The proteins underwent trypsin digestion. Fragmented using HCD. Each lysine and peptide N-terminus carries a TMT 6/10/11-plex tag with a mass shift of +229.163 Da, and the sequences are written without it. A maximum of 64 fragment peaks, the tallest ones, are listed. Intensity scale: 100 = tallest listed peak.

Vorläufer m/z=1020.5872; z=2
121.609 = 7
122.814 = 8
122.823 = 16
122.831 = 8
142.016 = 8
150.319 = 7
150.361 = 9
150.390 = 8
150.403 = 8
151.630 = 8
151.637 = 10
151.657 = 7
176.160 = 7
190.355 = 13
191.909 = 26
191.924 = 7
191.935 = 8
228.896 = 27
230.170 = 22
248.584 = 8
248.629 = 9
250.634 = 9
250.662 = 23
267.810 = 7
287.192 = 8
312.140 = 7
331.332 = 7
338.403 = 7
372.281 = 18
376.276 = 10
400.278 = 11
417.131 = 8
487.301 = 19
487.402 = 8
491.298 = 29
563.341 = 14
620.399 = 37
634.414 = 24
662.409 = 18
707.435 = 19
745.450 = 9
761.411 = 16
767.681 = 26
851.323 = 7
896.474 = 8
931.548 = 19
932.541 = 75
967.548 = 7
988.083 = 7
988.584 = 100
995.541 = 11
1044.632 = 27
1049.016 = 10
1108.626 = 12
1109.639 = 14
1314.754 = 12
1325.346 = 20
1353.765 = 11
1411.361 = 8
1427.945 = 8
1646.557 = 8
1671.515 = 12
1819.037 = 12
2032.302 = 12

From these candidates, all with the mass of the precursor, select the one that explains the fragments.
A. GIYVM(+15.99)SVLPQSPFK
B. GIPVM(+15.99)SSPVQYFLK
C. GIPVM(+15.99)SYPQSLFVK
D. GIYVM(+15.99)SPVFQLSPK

The peptide is GIYVM(+15.99)SVLPQSPFK (A). Matched b and y ion counts: 11 for A, 3 for B, 3 for C and 6 for D.

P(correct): 99%
Labelled peaks:
- 988.58: prec-CH4SO^2
- 932.54: y6
- 620.40: y3
- 1044.63: b8-CH4SO
- 634.41: a4
- 230.17: tag ion
- 707.44: y4
- 931.55: b7-CH4SO
- 662.41: b4
- 372.28: a2
- 563.34: b3
- 1108.63: b8
- 400.28: b2
- 995.54: b7
- 376.28: y1
- 745.45: b5-CH4SO
- 896.47: b6
- 287.19: b1
- 967.55: a7